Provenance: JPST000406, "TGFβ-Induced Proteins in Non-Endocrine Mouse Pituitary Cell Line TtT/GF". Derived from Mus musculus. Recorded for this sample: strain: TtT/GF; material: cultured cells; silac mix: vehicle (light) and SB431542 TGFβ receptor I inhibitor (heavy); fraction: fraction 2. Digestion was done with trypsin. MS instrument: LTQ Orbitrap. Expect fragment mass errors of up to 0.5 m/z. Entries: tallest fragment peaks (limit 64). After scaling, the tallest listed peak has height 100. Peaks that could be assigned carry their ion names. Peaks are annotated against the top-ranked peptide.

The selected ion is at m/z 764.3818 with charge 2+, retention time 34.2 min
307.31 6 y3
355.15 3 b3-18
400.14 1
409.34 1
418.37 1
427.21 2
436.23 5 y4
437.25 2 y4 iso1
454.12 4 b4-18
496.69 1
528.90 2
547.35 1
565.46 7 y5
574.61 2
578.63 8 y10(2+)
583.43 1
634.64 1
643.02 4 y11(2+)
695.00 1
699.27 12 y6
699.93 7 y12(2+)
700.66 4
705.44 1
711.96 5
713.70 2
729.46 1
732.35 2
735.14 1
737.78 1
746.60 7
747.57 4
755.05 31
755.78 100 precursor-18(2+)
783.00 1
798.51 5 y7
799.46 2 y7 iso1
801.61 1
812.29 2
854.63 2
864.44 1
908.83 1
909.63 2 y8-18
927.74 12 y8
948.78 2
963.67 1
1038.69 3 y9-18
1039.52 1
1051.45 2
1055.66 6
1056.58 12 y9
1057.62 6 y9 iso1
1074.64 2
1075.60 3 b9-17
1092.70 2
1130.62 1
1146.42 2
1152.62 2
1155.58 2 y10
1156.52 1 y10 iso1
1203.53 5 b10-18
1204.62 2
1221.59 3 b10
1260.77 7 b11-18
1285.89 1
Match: ENEVEEVK[+6.0201]EEGPK[+6.0201] 99%
Chemical formula: C51[13C]12H102N16O27
Calculated monoisotopic mass: 1526.7503 Da
Backbone bonds with an ion: 10 of 12
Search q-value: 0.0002
Protein match: SERPINE1 mRNA-binding protein 1 (Serbp1, Q9CY58)
Species: Mus musculus
Precursor neutral mass: 1526.749 Da